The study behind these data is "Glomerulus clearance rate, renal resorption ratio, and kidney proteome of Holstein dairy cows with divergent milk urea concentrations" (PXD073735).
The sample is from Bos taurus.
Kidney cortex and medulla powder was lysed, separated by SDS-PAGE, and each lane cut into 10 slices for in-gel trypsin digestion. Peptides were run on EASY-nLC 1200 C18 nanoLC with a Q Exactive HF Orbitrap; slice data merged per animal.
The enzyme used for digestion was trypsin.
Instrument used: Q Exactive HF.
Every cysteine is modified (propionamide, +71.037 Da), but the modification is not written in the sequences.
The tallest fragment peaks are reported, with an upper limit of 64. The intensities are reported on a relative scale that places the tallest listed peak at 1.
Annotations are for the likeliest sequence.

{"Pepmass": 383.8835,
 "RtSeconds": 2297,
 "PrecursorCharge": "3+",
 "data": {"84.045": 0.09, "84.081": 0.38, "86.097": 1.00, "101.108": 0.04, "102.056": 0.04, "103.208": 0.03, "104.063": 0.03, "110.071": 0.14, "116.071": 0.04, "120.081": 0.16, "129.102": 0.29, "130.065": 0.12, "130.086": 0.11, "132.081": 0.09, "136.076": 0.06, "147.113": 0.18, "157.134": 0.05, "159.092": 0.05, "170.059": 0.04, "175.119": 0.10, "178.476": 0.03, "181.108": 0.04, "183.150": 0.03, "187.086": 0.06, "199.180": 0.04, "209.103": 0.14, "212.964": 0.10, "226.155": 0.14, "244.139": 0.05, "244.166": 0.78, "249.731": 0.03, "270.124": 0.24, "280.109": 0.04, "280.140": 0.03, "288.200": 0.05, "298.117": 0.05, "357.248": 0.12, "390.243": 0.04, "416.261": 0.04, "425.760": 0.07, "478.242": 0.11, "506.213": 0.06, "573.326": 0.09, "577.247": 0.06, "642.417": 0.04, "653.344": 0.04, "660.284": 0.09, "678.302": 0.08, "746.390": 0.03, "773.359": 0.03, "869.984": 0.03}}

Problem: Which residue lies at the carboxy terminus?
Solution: Residue: lysine (K).

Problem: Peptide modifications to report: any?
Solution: Modifications to report: none.

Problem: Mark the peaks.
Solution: 147.11 = y1, 244.17 = y2, 357.25 = y3, 573.33 = y5, 478.24 = b4, 129.10 = y1-H2O, 130.09 = y1-NH3, 226.16 = y2-H2O, 101.11 = a1, 84.05 = immonium E-H2O, 84.08 = immonium K-NH3, 86.10 = immonium L/I, 102.06 = immonium E, 120.08 = immonium F

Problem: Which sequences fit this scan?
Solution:
1) KMAFVSELPK (prob. 0.99)

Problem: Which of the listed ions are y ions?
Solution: y1, y2, y3 and y5.

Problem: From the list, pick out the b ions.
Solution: b4.